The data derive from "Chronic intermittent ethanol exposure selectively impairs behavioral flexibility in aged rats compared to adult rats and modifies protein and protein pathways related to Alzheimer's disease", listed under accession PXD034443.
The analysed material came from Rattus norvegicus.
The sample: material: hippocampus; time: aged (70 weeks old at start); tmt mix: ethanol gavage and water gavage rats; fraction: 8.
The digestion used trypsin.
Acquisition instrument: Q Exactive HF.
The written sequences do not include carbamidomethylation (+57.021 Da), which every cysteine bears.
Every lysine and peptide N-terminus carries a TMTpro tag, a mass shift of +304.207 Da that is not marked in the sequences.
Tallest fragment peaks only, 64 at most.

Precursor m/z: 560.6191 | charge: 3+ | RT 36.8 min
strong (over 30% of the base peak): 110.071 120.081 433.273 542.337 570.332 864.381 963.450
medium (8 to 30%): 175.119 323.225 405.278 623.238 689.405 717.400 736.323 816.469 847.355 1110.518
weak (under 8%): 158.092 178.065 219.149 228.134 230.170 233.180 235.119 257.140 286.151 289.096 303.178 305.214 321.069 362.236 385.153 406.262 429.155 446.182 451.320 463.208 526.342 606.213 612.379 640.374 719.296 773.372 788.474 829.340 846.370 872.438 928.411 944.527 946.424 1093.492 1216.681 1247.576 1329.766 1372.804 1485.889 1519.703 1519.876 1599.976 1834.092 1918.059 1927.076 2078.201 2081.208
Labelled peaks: 570.33 = b3, 110.07 = immonium H, 433.27 = b2, 864.38 = y6, 120.08 = immonium F, 963.45 = y7, 542.34 = a3, 736.32 = y5, 717.40 = b4, 1110.52 = y8, 623.24 = y4, 847.36 = y6-NH3, 689.41 = a4, 816.47 = b5, 405.28 = a2, 175.12 = y1, 362.24 = b1, 944.53 = b6, 463.21 = y3, 606.21 = y4-NH3, 446.18 = y3-NH3, 788.47 = a5, 1247.58 = y9, 1093.49 = y8-NH3, 946.42 = y7-NH3, 305.21 = intact tag, 286.15 = y2-NH3, 719.30 = y5-NH3, 303.18 = y2, 321.07 = CC internal, 158.09 = y1-NH3, 228.13 = VQ internal, 289.10 = CQ internal
Interpretation: GAHFVQLCCQR
Probability: 0.99
Molecular formula: C65[13C]7H115N21[15N]2O19S2; Theoretical neutral mass: 1678.8357 Da; Precursor mass error: -0.1 ppm; Intensity explained: 86%; Bond coverage: 10 of 10; Species: Rattus norvegicus; Neutral mass: 1678.835 Da; Order not fixed by the main ion series: none